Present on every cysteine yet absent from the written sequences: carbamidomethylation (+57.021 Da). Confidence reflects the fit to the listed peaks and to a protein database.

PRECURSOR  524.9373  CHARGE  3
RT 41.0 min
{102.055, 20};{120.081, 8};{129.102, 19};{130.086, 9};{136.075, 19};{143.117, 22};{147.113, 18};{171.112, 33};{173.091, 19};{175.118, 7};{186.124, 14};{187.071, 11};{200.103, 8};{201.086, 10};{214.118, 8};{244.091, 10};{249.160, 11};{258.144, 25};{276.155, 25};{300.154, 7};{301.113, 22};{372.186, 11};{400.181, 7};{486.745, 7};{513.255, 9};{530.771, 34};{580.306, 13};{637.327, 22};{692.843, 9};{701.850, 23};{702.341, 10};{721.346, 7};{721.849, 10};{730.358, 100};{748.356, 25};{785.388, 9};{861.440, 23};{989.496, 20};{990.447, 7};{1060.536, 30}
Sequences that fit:
#1 LGENVAQLSNRDEK: 0.99
Chemical formula: C64H109N21O25
Error: -0.2 ppm
Matched intensity: 83%
Residues whose order the peaks leave open: S9-D12
Ion assignments: 730.358 [y13²⁺] | 530.771 [y9²⁺] | 171.112 [b2] | 1060.536 [y9] | 276.155 [y2] | 748.356 [y6] | 258.144 [y2-H2O] | 701.850 [y12²⁺] | 861.440 [y7] | 637.327 [y11²⁺] | 301.113 [int(GEN)] | 143.117 [a2] | 102.055 [immonium E] | 989.496 [y8] | 129.102 [y1-H2O] | 147.113 [y1] | 186.124 [int(NV-CO)] | 580.306 [y10²⁺] | 187.071 [int(GE)] | 244.091 [int(EN)] | 721.849 [y13-NH3²⁺] | 130.086 [y1-NH3] | 692.843 [y12-H2O²⁺] | 214.118 [int(NV)] | 200.103 [int(AQ)] | 486.745 [y8-NH3²⁺] | 721.346 [y13-H2O²⁺] | 400.181 [int(GENV)] | 300.154 [b3]

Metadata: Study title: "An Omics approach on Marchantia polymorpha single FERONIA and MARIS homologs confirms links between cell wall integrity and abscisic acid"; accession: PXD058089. Organism of origin: Marchantia polymorpha. Recorded for this sample: run type: fraction series; material: thallus with rhizoids; pooled conditions: Tak-1, Tak-2, Mpfer-1, Mpmri-1; extract: strong cation exchange fractionation; fraction: SCX fraction 8. Proteolytic enzyme: trypsin. Instrument used: Q Exactive Plus. Fragmentation used: HCD.